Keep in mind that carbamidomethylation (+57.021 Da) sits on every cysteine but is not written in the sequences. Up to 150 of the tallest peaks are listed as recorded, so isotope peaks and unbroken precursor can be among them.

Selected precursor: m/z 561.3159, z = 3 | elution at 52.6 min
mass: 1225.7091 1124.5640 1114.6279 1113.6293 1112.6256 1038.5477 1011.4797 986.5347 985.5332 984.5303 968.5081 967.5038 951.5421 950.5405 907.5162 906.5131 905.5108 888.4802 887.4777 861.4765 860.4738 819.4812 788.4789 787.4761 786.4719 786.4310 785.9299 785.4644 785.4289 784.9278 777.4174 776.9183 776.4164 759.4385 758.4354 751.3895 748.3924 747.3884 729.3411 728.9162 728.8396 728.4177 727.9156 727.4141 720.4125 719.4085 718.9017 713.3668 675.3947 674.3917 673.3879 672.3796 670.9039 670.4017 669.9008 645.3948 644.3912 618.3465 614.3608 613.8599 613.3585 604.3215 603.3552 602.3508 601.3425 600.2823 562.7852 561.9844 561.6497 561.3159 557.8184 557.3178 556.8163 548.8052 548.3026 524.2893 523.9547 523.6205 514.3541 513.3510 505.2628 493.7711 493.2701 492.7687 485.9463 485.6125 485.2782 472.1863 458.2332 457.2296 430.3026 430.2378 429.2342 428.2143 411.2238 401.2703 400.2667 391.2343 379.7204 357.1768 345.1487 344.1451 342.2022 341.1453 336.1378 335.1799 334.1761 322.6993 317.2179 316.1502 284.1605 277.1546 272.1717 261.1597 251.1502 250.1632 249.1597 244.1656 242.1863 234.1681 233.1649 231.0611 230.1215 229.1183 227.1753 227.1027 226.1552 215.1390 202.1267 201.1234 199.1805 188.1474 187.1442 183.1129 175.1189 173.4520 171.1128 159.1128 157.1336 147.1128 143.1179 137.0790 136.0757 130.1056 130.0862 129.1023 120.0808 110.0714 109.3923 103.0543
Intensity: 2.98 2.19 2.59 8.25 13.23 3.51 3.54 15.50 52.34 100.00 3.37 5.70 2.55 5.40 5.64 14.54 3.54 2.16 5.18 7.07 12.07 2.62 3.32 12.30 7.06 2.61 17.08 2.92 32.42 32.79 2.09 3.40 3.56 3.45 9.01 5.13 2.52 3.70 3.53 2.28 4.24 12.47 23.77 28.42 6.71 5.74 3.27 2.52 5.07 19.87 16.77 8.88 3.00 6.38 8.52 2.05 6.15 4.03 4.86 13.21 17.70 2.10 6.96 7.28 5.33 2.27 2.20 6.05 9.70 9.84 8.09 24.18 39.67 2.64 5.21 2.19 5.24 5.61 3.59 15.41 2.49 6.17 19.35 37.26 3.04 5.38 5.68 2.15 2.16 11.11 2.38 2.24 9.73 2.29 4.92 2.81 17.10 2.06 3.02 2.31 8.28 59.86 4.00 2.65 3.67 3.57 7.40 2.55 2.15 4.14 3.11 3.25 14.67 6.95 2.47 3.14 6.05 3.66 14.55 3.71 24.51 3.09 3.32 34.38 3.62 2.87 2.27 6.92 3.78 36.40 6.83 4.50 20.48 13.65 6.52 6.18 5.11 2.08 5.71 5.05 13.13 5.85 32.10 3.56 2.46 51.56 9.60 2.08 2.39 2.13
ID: LDDIIKPENMIKPR
Probability: 0.99
Mass error: +1.5 ppm | Intensity explained: 66% | Bond coverage: 13 of 13 | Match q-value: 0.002 | From protein: Aspartate ammonia-lyase (aspA2, A0AA86E0R0) | Precursor neutral mass: 1680.926 Da | Peptide ends: one end was not made by the enzyme | Residues whose order the peaks leave open: none
Peak annotations:
mz,ion
175.12,y(1)
199.18,int. II-CO
201.12,a(2)
202.13,a(2) isotope
226.16,int. KP
227.10,int. PE
227.18,int. II
229.12,b(2)
230.12,b(2) isotope
231.06,int. DD
242.19,int. IK
272.17,y(2)
316.15,a(3)
322.70,y(5)^2
341.15,int. PEN
342.20,int. DII
344.15,b(3)
345.15,b(3) isotope
379.72,y(6)^2
400.27,y(3)
401.27,y(3) isotope
429.23,a(4)
430.24,a(4) isotope
457.23,b(4)
458.23,b(4) isotope
472.19,int. PENM
485.28,y(12)^3
485.61,y(12)^3 isotope
485.95,y(12)^3 2nd isotope
492.77,y(8)^2
493.27,y(8)^2 isotope
493.77,y(8)^2 2nd isotope
513.35,y(4)
514.35,y(4) isotope
523.62,y(13)^3
523.95,y(13)^3 isotope
524.29,y(13)^3 2nd isotope
548.30,y(9)-NH3^2
548.81,y(9)-NH3^2 isotope
556.82,y(9)^2
557.32,y(9)^2 isotope
557.82,y(9)^2 2nd isotope
561.32,prec^3
561.65,prec^3 isotope
561.98,prec^3 2nd isotope
613.36,y(10)^2
613.86,y(10)^2 isotope
614.36,y(10)^2 2nd isotope
644.39,y(5)
645.39,y(5) isotope
669.90,y(11)^2
670.40,y(11)^2 isotope
670.90,y(11)^2 2nd isotope
713.37,int. PENMIK
718.90,y(12)-NH3^2
727.41,y(12)^2
727.92,y(12)^2 isotope
728.42,y(12)^2 2nd isotope
728.92,y(12)^2 3rd isotope
758.44,y(6)
759.44,y(6) isotope
776.42,y(13)-NH3^2
776.92,y(13)-NH3^2 isotope
777.42,y(13)-NH3^2 2nd isotope
784.93,y(13)^2
785.43,y(13)^2 isotope
785.93,y(13)^2 2nd isotope
786.43,y(13)^2 3rd isotope
887.48,y(7)
888.48,y(7) isotope
967.50,y(8)-NH3
968.51,y(8)-NH3 isotope
984.53,y(8)
985.53,y(8) isotope
986.53,y(8) 2nd isotope
1038.55,b(9)
1112.63,y(9)
1113.63,y(9) isotope
1114.63,y(9) 2nd isotope
1225.71,y(10)

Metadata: Species in the dataset: Sulfurospirillum multivorans and Sulfurospirillum cavolei NBRC 109482. Recorded for this sample: material: cells; extract: crude extract, short SDS gel cleanup. Digest: trypsin. The measurements used Orbitrap Fusion as the mass spectrometer and HCD for fragmentation.